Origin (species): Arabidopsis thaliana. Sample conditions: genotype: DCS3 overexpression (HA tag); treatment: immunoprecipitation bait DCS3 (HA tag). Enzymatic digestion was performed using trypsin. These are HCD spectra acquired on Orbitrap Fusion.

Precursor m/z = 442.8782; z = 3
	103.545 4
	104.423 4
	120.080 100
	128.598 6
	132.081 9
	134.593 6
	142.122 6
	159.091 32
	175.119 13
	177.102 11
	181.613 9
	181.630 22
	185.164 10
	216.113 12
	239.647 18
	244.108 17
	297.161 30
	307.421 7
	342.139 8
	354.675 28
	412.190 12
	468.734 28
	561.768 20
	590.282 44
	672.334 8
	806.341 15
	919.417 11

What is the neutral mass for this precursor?
1325.613 Da, obtained as 3 × (m/z − 1.00728).

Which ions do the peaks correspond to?
175.119 → y1
239.647 → y3^2
297.161 → y4^2
354.675 → y5^2
412.190 → y6^2
468.734 → y7^2
561.768 → y8^2
590.282 → y9^2
806.341 → y6-17
919.417 → y7-17
177.102 → a2
216.113 → int GW-28
244.108 → int GW
120.080 → immonium F
159.091 → immonium W

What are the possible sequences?
* FGWLDDDRFR (99%)